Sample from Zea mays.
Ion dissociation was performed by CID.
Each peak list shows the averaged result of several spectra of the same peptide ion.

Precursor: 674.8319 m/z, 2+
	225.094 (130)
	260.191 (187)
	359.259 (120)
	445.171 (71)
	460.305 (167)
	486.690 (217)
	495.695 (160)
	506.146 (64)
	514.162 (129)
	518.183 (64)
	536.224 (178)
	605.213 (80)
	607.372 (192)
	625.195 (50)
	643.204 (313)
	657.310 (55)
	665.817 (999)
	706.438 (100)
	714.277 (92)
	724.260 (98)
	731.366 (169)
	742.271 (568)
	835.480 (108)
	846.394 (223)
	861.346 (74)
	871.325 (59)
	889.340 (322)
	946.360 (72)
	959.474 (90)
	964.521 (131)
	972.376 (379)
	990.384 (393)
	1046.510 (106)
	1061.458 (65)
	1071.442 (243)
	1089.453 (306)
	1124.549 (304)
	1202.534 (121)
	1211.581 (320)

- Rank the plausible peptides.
  HSC[Carbamidomethyl]EEVFTVLK
Chance of being right: 99%

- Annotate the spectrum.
  260.191	y(2)
359.259	y(3)
460.305	y(4)
607.372	y(5)
706.438	y(6)
835.480	y(7)
964.521	y(8)
1124.549	y(9)
1211.581	y(10)
225.094	b(2)
514.162	b(4)
643.204	b(5)
742.271	b(6)
889.340	b(7)
445.171	b(7)(2+)
990.384	b(8)
495.695	b(8)(2+)
1089.453	b(9)
1202.534	b(10)
625.195	b(5)-H2O
724.260	b(6)-H2O
871.325	b(7)-H2O
972.376	b(8)-H2O
486.690	b(8)-H2O(2+)
1071.442	b(9)-H2O
536.224	b(9)-H2O(2+)
714.277	a(6)
861.346	a(7)
1061.458	a(9)
665.817	prec-H2O(2+)
506.146	SC[Carbamidomethyl]EE internal
518.183	C[Carbamidomethyl]EEV internal

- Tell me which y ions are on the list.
  y2, y3, y4, y5, y6, y7, y8, y9 and y10.

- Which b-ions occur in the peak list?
  b2, b4, b5, b6, b7, b8, b9 and b10.